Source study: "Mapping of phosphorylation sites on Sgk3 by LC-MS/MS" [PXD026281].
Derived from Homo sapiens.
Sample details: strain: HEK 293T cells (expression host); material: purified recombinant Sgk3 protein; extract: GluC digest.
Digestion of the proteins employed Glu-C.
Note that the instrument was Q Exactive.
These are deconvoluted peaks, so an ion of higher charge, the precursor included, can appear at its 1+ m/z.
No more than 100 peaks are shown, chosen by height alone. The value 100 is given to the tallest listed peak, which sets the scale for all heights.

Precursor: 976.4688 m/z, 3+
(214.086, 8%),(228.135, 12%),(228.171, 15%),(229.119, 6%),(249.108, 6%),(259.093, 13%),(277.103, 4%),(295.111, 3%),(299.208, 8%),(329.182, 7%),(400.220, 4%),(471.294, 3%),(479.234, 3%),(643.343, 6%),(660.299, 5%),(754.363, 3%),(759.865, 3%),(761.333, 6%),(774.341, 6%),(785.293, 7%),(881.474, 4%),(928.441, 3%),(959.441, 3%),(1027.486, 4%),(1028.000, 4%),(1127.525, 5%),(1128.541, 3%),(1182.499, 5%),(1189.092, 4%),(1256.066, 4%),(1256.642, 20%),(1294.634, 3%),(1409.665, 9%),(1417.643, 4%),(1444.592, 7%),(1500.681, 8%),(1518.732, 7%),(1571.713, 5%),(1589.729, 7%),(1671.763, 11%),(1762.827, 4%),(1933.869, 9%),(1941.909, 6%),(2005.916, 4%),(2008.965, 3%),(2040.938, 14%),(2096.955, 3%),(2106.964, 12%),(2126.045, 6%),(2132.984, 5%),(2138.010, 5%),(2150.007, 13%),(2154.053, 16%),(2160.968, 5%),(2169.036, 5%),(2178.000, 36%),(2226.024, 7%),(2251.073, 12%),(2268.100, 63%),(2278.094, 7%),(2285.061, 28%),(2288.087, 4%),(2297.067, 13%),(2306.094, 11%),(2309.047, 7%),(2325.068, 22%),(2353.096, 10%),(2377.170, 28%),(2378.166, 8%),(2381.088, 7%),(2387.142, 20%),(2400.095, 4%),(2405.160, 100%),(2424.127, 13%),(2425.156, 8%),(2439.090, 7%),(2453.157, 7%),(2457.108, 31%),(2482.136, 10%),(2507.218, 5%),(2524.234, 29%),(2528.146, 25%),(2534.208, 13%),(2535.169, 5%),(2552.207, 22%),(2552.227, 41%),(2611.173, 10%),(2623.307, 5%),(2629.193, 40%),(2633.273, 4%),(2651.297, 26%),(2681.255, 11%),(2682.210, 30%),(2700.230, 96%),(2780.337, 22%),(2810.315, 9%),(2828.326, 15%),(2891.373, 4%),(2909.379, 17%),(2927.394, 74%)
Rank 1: VKATAGDTHLGGE[Carbamidomethyl]DFDNRLVNHFVEE, probability 0.40; VKATAGDTH[Carbamidomethyl]LGGEDFDNRLVNHFVEE, probability 0.20; VKATAGDTHLGGED[Carbamidomethyl]FDNRLVNHFVEE, probability 0.10
Peak labels (best match):
ion	m/z
internal-LGG	228.135
b2	228.171
internal-VE	229.119
y2-18	259.093
y2	277.103
b3	299.208
b5	471.294
b7	643.343
y5	660.299
y12^2	759.865
y6	774.341
b19^2	1028.000
y22-17^2	1256.066
y10	1256.642
b13	1294.634
b14	1409.665
y12	1518.732
b16	1671.763
y16	1933.869
b18	1941.909
b20	2154.053
b21-17	2251.073
b21	2268.100
y19	2285.061
a22	2377.170
a22 iso1	2378.166
b22-18	2387.142
y20	2400.095
b22	2405.160
y21-18	2439.090
y21	2457.108
a23	2524.234
y22	2528.146
b23-18	2534.208
b23	2552.227
y23-18	2611.173
a24	2623.307
y23	2629.193
b24-18	2633.273
b24	2651.297
y24-18	2682.210
y24	2700.230
b25	2780.337
y25-18	2810.315
y25	2828.326
prec	2927.394